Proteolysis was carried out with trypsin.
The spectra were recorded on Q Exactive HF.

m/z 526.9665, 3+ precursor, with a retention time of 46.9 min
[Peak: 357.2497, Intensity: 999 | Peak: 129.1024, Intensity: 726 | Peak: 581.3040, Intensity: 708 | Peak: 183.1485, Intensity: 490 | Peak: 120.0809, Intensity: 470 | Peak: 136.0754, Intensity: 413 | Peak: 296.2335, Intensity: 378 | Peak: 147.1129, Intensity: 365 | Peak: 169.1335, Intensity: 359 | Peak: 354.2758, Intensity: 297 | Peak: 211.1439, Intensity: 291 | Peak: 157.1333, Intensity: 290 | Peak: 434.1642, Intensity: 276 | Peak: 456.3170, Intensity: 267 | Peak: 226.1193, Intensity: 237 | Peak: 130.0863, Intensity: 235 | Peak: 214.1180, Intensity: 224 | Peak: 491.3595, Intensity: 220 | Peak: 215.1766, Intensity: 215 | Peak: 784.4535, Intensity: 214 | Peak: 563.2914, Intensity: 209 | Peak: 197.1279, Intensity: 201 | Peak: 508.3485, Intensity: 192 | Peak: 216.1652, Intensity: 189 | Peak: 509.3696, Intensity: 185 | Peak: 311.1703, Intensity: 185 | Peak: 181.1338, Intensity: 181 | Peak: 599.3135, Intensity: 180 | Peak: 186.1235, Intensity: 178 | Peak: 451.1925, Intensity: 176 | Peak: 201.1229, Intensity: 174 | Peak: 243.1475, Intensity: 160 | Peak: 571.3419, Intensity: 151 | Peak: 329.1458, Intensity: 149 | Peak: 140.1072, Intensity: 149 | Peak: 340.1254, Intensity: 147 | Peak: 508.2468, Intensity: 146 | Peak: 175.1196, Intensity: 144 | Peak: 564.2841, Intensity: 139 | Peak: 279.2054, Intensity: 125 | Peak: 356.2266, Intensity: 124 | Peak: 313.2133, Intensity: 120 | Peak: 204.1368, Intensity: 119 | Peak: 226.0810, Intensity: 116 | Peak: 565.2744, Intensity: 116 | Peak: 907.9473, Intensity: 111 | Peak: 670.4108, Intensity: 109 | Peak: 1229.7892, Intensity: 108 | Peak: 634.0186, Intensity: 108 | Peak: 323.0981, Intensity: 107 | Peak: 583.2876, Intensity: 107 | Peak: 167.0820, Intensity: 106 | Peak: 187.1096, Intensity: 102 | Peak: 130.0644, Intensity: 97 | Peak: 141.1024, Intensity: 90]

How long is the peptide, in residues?
A total of 14 residues.

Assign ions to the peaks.
147.1129: y1 +K; 357.2497: y3 +PI; 456.3170: y4 +V; 571.3419: y5 +D; 670.4108: y6 +V; 784.4535: y7 +N; 599.3135: b5; 129.1024: y1-H2O; 130.0863: y1-NH3; 226.0810: b2-H2O; 340.1254: b3-H2O; 581.3040: b5-H2O; 311.1703: internal-PVN; 329.1458: internal-NVD; 356.2266: internal-NKI

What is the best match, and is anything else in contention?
{"ENNKIPVNVDVPIK": "99%"}

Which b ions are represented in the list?
b5.

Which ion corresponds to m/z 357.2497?
The ion y3 accounts for m/z 357.2497: the last 3 residues (PIK), charge 1+.

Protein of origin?
Uncharacterized protein (AFUA_4G09310, Q4WPH8, Aspergillus fumigatus), residues 169 to 182.

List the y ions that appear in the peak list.
y1, y3, y4, y5, y6 and y7.